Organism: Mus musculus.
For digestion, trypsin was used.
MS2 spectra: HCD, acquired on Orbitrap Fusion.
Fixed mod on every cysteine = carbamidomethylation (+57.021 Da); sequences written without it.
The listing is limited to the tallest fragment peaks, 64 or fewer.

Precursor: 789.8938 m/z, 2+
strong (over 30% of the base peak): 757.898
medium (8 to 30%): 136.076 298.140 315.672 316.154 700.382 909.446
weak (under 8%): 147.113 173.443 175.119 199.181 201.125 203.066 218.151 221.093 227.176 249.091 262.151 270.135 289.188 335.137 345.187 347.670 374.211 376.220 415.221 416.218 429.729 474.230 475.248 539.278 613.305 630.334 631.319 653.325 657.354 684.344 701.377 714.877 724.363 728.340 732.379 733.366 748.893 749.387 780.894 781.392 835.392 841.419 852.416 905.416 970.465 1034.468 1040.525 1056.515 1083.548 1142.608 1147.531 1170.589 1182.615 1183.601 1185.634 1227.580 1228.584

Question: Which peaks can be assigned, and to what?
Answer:
y1	175.119
b2	203.066
y2	262.151
b3-H2O	298.140
b3	316.154
y3-CH4SO	345.187
b4	415.221
y4-CH4SO	474.230
y5-CH4SO	630.334
b6	657.354
y12-CH4SO^2	700.382
y12^2	732.379
parent-CH4SO^2	757.898
parent-H2O^2	780.894
parent-NH3^2	781.392
y7-NH3	905.416
y8-NH3	1034.468
a10	1142.608
y9-NH3	1147.531
b10	1170.589

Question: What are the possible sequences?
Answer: DSIVLELDREM[Oxidation]SR
Certainty: near certain, 99%
Competing matches: none

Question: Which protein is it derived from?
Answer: Coatomer subunit epsilon (Cope, O89079), residues 98 to 110.

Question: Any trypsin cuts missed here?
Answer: The number of missed sites is 1: after R9.

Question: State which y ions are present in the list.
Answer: y1, y2 and y12.